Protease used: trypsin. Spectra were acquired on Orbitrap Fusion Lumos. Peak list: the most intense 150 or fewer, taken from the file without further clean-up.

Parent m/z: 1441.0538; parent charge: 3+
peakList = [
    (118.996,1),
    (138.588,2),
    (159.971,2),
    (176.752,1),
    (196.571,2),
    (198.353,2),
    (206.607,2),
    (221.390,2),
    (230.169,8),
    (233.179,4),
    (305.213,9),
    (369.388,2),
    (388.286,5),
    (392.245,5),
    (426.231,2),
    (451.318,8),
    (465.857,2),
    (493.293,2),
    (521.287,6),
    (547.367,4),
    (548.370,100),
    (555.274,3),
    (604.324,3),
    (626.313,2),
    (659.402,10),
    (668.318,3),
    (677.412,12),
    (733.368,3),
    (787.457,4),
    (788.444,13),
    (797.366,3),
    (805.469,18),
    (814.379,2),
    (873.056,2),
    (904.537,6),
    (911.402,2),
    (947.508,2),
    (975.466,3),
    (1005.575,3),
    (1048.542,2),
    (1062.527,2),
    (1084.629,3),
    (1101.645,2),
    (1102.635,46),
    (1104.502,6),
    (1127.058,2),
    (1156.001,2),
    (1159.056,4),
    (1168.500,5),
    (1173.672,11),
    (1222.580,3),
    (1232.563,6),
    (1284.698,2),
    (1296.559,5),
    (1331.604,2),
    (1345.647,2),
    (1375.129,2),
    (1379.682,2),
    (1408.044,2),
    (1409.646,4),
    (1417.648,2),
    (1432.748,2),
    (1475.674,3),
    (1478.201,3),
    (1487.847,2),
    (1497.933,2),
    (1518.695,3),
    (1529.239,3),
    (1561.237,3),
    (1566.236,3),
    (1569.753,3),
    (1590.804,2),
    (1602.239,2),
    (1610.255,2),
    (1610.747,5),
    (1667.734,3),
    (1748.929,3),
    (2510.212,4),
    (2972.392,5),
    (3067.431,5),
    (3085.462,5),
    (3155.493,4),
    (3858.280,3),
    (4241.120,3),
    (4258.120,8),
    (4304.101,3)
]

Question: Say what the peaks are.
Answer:
whole tag 305.213
b1 392.245
internal PTVQ 426.231
y1 451.318
a2 493.293
b2 521.287
y2 548.370
internal PTVQE 555.274
b3-CH4SO 604.324
y3-H2O 659.402
b3 668.318
y3 677.412
b4-CH4SO 733.368
y4-H2O 787.457
y4-NH3 788.444
b4 797.366
y4 805.469
y5 904.537
b5 911.402
b6-CH4SO 975.466
y6 1005.575
y7-H2O 1084.629
y7 1102.635
b7-CH4SO 1104.502
b7 1168.500
y8 1173.672
b15++ 1222.580
b8-CH4SO 1232.563
b8 1296.559
b9-CH4SO 1345.647
b9 1409.646
b19++ 1417.648
y12 1487.847
b23-NH3++ 1566.236
b24++ 1610.255
b24++ 13C 1610.747
b11 1667.734
y15 1748.929
b24-CH4SO 3155.493

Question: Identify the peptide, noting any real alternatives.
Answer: (tmtpro)-SEM(ox)ENQEQIEESK(tmtpro)EQESSSGGSLAPTVQEPK(tmtpro) 99%

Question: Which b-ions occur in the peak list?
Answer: b1, b2, b3, b4, b5, b7, b8, b9, b11, b15, b19 and b24.

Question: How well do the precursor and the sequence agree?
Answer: The expected m/z is 1441.0530, making the error +0.5 ppm.